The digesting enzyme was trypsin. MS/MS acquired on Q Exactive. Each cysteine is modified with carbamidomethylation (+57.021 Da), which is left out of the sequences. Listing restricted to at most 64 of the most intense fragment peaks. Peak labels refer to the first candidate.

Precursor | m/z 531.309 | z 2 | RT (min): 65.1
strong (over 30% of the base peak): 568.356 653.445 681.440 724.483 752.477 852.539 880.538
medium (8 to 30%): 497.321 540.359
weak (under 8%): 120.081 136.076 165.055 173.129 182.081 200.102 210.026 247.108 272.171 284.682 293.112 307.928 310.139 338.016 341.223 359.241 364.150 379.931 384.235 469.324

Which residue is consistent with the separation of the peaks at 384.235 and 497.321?
A difference of 113.086 is observed; it matches leucine or isoleucine (L/I), residue mass 113.084.

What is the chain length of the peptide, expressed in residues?
The peptide is 9 residues long.

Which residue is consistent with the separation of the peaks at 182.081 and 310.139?
The interval measures 128.058 and matches glutamine (Q), residue mass 128.059.

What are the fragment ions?
imm(Y) 136.076, y1 182.081, int. AQ 200.102, b5++ 284.682, y2-NH3 293.112, y2 310.139, b6++ 341.223, y3-NH3 364.150, b3 384.235, a4 469.324, b4 497.321, a5 540.359, b5 568.356, a6 653.445, b6 681.440, a7 724.483, b7 752.477, a8 852.539, b8 880.538

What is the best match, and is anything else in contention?
RVQIALAQY, probability 99%

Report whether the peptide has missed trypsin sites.
1, namely after R1.

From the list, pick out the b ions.
b3, b4, b5, b6, b7 and b8.

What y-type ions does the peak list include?
y1 and y2.

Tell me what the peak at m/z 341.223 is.
The annotation at m/z 341.223 is b6++, which stands for the first 6 residues (RVQIAL), charge 2+.